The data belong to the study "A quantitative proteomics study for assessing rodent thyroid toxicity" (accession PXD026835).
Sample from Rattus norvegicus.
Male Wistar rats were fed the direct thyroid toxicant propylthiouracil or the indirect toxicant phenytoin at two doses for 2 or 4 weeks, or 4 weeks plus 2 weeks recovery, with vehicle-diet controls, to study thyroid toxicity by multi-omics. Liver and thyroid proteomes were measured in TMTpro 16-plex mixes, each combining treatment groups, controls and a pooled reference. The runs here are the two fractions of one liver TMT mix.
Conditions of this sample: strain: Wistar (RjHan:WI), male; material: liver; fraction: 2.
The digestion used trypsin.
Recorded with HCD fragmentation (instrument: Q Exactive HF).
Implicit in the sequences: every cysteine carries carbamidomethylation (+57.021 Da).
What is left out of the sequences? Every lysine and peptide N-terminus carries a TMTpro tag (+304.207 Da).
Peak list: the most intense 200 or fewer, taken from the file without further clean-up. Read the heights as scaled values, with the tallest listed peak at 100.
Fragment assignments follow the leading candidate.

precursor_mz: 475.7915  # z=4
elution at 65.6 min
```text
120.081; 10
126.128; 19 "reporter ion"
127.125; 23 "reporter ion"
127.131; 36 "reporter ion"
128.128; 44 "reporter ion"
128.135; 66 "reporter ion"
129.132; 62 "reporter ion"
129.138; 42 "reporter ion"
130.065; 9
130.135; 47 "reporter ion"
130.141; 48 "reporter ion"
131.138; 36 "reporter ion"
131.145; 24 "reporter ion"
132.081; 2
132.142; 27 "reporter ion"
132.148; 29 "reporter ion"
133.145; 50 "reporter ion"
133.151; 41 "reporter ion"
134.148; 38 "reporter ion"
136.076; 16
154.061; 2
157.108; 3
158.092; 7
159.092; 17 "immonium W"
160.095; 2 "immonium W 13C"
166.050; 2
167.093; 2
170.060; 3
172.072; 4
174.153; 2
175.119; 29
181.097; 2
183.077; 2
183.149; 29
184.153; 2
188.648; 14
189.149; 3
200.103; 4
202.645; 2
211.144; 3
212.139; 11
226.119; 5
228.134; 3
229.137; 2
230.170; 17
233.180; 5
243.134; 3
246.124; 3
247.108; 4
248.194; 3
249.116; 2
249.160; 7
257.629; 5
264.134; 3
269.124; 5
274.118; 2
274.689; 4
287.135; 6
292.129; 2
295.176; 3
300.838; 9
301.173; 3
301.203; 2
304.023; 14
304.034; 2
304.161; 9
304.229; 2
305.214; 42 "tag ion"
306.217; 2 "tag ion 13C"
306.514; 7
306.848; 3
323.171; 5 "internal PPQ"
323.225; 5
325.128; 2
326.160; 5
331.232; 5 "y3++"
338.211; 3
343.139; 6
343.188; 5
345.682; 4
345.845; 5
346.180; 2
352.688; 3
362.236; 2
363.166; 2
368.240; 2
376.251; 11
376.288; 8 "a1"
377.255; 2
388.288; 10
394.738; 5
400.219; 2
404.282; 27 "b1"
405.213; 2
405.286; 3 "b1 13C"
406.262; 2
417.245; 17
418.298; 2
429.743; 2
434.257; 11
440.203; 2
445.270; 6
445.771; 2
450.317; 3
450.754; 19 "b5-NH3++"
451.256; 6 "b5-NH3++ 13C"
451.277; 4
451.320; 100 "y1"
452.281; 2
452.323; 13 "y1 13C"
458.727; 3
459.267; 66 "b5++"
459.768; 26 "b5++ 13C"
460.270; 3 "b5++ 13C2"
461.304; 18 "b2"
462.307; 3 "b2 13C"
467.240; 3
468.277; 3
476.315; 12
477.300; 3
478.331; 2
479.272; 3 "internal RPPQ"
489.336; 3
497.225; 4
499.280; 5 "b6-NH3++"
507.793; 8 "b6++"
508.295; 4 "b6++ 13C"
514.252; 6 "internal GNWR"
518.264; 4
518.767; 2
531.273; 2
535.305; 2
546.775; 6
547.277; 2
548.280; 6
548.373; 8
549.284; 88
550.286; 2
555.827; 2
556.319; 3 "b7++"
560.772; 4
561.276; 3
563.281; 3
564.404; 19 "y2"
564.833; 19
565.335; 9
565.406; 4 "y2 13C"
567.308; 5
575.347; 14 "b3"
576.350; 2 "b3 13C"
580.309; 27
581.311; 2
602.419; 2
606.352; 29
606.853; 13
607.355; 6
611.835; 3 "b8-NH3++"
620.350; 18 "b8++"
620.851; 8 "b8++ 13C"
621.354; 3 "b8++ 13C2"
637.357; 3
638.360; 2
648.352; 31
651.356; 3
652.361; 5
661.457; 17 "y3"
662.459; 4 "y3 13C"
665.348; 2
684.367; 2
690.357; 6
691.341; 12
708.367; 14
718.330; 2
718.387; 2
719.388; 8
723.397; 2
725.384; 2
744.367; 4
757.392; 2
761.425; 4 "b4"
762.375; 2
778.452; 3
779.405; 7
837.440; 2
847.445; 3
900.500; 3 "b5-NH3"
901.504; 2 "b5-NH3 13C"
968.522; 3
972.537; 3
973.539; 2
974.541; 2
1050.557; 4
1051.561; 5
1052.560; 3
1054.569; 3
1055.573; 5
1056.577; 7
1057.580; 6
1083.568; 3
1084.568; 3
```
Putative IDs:
#1 VGNWRPPQPIK - confident, 99%
Mods: only the fixed ones; Molecular formula: C76[13C]14H144N20[15N]4O20; Calculated mass: 1899.1340 Da; Precursor error: +1.5 ppm; Intensity explained: 56%; Bonds covered: 10 of 10; From protein: Carbonic anhydrase 3 (Ca3, P14141); Position in protein: 241-251; Precursor neutral mass: 1899.137 Da; Termini: one end was not made by the enzyme; Order not fixed by the main ion series: none